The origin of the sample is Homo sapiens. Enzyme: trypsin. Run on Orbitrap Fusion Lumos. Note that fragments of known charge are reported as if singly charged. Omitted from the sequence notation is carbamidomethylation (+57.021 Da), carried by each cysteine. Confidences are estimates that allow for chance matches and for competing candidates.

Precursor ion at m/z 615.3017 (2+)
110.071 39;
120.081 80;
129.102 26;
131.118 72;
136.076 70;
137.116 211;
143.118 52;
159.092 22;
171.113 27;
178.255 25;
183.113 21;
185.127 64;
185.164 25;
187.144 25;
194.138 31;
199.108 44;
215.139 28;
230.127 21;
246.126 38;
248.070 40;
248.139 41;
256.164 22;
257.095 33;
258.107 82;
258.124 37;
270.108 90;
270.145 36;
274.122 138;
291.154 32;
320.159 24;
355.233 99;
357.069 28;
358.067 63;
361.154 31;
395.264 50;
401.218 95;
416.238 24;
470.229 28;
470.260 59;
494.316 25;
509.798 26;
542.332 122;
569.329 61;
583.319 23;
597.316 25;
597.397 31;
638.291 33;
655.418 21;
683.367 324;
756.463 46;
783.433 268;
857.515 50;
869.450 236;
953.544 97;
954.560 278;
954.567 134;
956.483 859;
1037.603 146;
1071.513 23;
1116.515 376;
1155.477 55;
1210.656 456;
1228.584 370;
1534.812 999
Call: ICSWNVDGLR[+10.0083]
Confidence: confident
Could also be: none found
Modified residues: a heavy SILAC label on R10 | Monoisotopic mass: 1228.5898 Da | Precursor mass error: -0.8 ppm | Explained intensity: 33% | Protein's organism: Homo sapiens | Residues the ladder does not order: G8-L9
Interpreted peaks:
* 159.09 = imm W
* 185.13 = y1
* 246.13 = a2
* 274.12 = b2
* 355.23 = y3
* 361.15 = b3
* 470.23 = y8-NH3^2
* 470.26 = y4
* 569.33 = y5
* 683.37 = y6
* 869.45 = y7
* 956.48 = y8
* 1116.52 = y9